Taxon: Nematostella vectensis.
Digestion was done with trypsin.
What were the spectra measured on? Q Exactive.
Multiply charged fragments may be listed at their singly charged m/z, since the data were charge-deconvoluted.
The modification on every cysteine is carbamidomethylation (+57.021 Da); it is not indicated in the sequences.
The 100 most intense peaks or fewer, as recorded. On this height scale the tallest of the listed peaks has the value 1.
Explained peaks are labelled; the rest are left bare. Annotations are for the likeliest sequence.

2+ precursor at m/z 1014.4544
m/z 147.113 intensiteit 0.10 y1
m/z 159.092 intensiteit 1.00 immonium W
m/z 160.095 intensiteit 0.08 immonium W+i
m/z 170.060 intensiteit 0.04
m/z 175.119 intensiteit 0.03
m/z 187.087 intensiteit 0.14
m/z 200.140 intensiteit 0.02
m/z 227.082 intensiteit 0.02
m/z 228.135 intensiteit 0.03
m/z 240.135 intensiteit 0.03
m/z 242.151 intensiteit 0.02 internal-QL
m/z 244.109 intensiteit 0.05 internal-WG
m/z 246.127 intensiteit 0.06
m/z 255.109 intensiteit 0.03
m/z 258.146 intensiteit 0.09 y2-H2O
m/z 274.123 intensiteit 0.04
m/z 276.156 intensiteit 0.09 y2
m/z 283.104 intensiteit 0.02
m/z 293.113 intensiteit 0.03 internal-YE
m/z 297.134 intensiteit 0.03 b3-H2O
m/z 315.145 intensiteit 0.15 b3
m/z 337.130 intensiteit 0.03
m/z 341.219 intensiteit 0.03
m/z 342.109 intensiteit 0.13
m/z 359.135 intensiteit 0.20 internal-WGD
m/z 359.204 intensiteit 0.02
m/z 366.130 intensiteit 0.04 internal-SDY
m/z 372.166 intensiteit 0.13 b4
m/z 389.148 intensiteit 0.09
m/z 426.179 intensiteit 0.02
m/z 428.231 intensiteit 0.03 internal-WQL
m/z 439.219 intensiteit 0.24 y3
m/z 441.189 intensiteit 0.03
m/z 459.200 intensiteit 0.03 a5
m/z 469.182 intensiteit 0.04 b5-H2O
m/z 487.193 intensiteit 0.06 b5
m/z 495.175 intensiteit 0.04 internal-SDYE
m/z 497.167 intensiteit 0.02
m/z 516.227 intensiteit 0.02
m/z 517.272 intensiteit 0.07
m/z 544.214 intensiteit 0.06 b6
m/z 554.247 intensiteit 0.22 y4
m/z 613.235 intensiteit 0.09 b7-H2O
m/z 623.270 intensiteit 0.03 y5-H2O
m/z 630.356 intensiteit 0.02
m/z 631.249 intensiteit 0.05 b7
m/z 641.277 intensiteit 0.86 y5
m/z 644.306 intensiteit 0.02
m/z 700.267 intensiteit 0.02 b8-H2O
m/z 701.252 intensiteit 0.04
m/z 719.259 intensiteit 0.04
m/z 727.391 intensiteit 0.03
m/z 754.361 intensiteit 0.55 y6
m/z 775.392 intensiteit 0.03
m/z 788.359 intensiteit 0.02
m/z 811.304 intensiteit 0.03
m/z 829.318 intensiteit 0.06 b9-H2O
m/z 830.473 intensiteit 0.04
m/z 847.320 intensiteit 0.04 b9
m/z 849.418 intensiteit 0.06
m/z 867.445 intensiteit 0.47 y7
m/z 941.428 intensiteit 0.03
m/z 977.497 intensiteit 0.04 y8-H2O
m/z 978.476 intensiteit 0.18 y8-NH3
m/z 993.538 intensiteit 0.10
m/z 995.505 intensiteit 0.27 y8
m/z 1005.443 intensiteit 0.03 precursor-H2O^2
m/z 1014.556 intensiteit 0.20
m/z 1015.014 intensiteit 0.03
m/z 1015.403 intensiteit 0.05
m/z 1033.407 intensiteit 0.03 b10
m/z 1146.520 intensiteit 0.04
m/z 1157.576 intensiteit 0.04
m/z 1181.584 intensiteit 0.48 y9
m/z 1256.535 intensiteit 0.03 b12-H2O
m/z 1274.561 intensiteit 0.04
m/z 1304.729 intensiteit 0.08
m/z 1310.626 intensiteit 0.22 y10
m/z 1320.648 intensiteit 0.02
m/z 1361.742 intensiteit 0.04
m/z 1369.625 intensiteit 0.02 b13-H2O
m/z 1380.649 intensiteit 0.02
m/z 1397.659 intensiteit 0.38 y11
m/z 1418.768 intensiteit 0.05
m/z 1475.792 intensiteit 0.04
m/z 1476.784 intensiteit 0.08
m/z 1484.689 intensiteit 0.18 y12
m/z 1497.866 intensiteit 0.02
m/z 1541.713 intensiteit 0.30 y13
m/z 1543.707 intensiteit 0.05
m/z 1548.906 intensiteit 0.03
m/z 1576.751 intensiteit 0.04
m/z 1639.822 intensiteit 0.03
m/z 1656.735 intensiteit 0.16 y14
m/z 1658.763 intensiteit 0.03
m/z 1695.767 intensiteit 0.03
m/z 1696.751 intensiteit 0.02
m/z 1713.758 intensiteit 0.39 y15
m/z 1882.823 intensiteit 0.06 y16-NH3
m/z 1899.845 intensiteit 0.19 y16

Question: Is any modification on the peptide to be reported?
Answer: The answer is no.

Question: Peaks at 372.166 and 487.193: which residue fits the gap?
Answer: Here the gap is 115.027, a match for aspartate (D) with its residue mass of 115.027.

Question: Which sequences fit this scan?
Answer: GAWGDGSSEWQLLSDYEK
Certainty: firm, 99%

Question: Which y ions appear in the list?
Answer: y1, y2, y3, y4, y5, y6, y7, y8, y9, y10, y11, y12, y13, y14, y15 and y16.

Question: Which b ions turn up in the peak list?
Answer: b3, b4, b5, b6, b7, b9 and b10.

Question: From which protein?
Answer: Uncharacterized protein (NEMVEDRAFT_v1g243450, A7S7W7), residues 272 to 289.

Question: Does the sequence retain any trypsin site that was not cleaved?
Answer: There are none.